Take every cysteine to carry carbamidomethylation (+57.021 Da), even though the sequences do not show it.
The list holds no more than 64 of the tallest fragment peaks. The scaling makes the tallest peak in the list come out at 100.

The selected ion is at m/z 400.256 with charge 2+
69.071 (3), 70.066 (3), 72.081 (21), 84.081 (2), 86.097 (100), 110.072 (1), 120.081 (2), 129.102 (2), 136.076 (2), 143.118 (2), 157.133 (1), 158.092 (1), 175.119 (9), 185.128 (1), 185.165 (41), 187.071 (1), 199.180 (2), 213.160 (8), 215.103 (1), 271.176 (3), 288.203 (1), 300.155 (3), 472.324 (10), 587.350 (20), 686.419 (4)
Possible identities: {"IVDALIR": "65%", "IVDAIIR": "35%"}
I/L variants: identical fragment masses.
Observed mass: 798.497 Da
Ions assigned (best match): imm V = 72.081, imm L/I = 86.097, int(AL-CO) = 157.133, y1-NH3 = 158.092, y1 = 175.119, int(AL) = 185.128, a2 = 185.165, int(DA) = 187.071, b2 = 213.160, int(VD) = 215.103, y2-NH3 = 271.176, y2 = 288.203, int(DAL) = 300.155, y4 = 472.324, y5 = 587.350, y6 = 686.419

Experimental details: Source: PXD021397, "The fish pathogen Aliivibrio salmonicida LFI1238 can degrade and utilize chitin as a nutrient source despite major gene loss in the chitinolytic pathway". Origin (species): Aliivibrio salmonicida LFI1238. Sample conditions: strain: LFI1238; medium: minimal medium with 1% beta-chitin as sole carbon source; time: mid-exponential phase. Peptides were generated by digestion with trypsin. Spectra were acquired by HCD fragmentation; the instrument was Q Exactive.